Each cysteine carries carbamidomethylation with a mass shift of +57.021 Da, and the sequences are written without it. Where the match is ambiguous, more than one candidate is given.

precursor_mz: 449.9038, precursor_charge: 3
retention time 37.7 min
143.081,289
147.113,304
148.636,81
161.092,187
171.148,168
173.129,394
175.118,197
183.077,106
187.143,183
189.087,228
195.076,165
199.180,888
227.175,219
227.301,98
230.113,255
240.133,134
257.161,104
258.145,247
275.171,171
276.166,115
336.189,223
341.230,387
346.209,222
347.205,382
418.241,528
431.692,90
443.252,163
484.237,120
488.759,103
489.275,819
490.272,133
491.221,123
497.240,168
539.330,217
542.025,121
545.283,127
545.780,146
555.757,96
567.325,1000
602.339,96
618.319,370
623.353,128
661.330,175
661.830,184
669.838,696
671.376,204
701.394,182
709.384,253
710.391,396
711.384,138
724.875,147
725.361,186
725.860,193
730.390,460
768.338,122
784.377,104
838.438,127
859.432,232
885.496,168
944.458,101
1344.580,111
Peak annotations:
* 175.118 = y(1)
* 276.166 = y(2)
* 347.205 = y(3)
* 418.241 = y(4)
* 489.275 = y(5)
* 618.319 = y(6)
* 341.230 = b(3)
* 567.325 = b(5)
* 730.390 = b(6)
* 859.432 = b(7)
* 539.330 = a(5)
Possible sequences:
1. RLAPEYEAAATR | 99%
Mods: none | Chemical formula: C58H94N18O19 | Calculated monoisotopic mass: 1346.6943 Da | Mass error: -3.5 ppm | Explained intensity: 33% | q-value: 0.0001 | Measured neutral mass: 1346.690 Da | Order not shown by the fragments: R1-A3, P4-E5

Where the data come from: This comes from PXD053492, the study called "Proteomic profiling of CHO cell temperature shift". Source organism: Cricetulus griseus. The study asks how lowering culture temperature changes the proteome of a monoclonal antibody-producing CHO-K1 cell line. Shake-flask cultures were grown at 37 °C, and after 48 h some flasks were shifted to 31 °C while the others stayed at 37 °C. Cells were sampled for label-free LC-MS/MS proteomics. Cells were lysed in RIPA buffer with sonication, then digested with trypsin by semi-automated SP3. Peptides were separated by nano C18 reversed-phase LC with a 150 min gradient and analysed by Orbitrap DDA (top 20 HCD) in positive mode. The proteins had been digested by trypsin. Spectra from Orbitrap Eclipse, fragmentation method HCD.